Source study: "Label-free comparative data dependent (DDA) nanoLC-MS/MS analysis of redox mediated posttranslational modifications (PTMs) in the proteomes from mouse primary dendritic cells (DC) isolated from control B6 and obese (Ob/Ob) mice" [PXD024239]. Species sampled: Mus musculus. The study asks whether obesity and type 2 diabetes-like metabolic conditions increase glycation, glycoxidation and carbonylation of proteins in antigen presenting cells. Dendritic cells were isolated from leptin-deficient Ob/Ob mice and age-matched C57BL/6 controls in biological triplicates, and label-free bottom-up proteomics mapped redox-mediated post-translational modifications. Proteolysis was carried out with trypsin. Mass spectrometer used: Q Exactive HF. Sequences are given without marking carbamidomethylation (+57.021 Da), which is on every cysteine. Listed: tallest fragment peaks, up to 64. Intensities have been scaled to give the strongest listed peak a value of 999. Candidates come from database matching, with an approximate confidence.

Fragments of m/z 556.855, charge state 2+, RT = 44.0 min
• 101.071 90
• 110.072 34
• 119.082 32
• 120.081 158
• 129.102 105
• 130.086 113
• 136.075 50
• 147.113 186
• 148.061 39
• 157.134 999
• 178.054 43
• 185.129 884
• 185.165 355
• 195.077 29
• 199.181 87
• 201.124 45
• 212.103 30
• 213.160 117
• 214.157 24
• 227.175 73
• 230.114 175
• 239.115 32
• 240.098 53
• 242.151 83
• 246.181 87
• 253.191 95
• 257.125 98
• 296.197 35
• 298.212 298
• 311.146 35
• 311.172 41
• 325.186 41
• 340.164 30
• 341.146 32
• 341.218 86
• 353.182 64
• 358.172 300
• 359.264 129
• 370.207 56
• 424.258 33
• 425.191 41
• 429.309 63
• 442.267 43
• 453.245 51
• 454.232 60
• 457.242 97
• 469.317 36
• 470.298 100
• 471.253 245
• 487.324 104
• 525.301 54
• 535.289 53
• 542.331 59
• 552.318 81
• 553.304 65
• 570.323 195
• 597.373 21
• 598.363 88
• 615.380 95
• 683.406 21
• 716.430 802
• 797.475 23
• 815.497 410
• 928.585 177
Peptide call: ALLVTQQLVK
Confidence: 0.99
Calculated mass: 1111.6965 Da; Explained intensity: 79%; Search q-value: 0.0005; Protein: Cullin-associated NEDD8-dissociated protein 1 (Cand1, Q6ZQ38); Residues: 539-548; Peptide ends: one end was not made by the enzyme; Residues whose order the peaks leave open: A1-L2
Fragment ions:
• 101.071 90 immonium Q
• 110.072 34 ?
• 119.082 32 ?
• 120.081 158 ?
• 129.102 105 y1-H2O
• 130.086 113 y1-NH3
• 136.075 50 ?
• 147.113 186 y1
• 148.061 39 ?
• 157.134 999 a2
• 178.054 43 ?
• 185.129 884 b2
• 185.165 355 int LV-CO
• 195.077 29 ?
• 199.181 87 int LL-CO
• 201.124 45 int VT
• 212.103 30 int TQ-H2O
• 213.160 117 int LV
• 214.157 24 int QL-CO
• 227.175 73 int LL
• 230.114 175 int TQ
• 239.115 32 ?
• 240.098 53 ?
• 242.151 83 int QL
• 246.181 87 y2
• 253.191 95 ?
• 257.125 98 int QQ
• 296.197 35 ?
• 298.212 298 b3
• 311.146 35 ?
• 311.172 41 ?
• 325.186 41 ?
• 340.164 30 int TQQ-H2O
• 341.146 32 ?
• 341.218 86 int QLV
• 353.182 64 ?
• 358.172 300 int TQQ
• 359.264 129 y3
• 370.207 56 int QQL
• 424.258 33 ?
• 425.191 41 ?
• 429.309 63 ?
• 442.267 43 int LVTQ
• 453.245 51 ?
• 454.232 60 ?
• 457.242 97 int VTQQ
• 469.317 36 ?
• 470.298 100 y4-NH3
• 471.253 245 int TQQL
• 487.324 104 y4
• 525.301 54 ?
• 535.289 53 ?
• 542.331 59 ?
• 552.318 81 ?
• 553.304 65 ?
• 570.323 195 ?
• 597.373 21 ?
• 598.363 88 ?
• 615.380 95 y5
• 683.406 21 ?
• 716.430 802 y6
• 797.475 23 ?
• 815.497 410 y7
• 928.585 177 y8